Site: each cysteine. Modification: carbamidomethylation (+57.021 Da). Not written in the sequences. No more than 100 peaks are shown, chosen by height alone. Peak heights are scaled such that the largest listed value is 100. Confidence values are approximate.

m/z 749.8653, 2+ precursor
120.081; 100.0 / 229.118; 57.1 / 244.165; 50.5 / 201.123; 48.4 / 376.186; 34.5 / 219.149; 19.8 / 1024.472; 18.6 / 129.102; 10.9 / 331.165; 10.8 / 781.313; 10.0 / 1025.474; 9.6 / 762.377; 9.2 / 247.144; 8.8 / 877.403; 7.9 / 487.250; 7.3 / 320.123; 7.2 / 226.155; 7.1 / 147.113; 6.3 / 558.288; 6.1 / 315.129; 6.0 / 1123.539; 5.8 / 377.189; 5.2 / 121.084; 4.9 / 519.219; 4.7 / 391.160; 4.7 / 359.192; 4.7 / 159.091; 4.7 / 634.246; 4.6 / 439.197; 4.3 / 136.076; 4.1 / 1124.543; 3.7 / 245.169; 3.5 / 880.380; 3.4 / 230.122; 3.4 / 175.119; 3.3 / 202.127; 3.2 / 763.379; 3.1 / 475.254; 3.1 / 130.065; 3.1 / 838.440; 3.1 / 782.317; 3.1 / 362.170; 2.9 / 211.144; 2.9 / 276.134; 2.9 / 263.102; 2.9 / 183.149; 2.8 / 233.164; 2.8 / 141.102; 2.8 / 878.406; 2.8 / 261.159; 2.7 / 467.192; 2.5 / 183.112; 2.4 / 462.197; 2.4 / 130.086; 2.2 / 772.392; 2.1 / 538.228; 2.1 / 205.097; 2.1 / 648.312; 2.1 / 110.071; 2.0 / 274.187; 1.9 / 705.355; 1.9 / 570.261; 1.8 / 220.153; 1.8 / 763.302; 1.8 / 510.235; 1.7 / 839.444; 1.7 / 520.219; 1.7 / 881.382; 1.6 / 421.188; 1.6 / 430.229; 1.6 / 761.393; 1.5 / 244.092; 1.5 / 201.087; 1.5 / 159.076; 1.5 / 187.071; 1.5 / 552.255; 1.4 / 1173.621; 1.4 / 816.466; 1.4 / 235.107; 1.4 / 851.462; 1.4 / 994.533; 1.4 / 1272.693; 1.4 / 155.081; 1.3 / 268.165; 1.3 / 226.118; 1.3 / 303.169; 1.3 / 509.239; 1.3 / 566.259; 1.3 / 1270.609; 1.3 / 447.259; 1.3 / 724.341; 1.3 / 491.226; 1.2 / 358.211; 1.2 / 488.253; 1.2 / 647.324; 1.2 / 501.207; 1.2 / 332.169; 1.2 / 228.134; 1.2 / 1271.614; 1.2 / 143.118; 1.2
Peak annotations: y1 at 147.113 | y2 at 244.165 | y3 at 359.192 | y4 at 430.229 | y5 at 487.250 | y6 at 558.288 | y7 at 705.355 | y8 at 762.377 | y9 at 877.403 | y10 at 1024.472 | y11 at 1123.539 | y12 at 1270.609 | b2 at 229.118 | b3 at 376.186 | b4 at 475.254 | y1-H2O at 129.102 | y1-NH3 at 130.086 | y2-H2O at 226.155 | a2 at 201.123 | a4 at 447.259 | internal AD-CO at 159.076 | internal AD at 187.071 | internal GF at 205.097 | internal FV-CO at 219.149 | internal IF-CO at 233.164 | internal FD-CO at 235.107 | internal GAD at 244.092 | internal FV at 247.144 | internal IF at 261.159 | internal FD at 263.102 | internal GFA at 276.134 | internal AGAD at 315.129 | internal FDG at 320.123 | internal VFD at 362.170 | internal DGFA at 391.160 | internal FDGF at 467.192 | internal FVFD at 509.239 | imm F at 120.081 | imm F isotope at 121.084 | a2 isotope at 202.127 | internal FV-CO isotope at 220.153 | b2 isotope at 230.122 | y2 isotope at 245.169 | b3 isotope at 377.189 | y5 isotope at 488.253 | y8 isotope at 763.379 | y9 isotope at 878.406 | y10 isotope at 1025.474 | y11 isotope at 1124.543 | y12 isotope at 1271.614
Match: DIFVFDGFAGADPK (confident)
Formula: C71H99N15O21; Theoretical neutral mass: 1497.7140 Da; Matched intensity: 80%; Cleavages seen: 12 of 13; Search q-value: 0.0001; Taxon: Tepidanaerobacter acetatoxydans; Observed mass: 1497.716 Da

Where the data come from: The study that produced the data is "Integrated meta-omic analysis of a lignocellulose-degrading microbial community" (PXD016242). Conditions of this sample: organism: SEM1b microbial consortium (Ruminiclostridium thermocellum, Coprothermobacter proteolyticus, Methanothermobacter thermautotrophicus and others); material: cells from culture; medium: spruce cellulose medium; time: 18 h. Proteins were cut into peptides with trypsin. How were the spectra acquired? On Q Exactive, using HCD.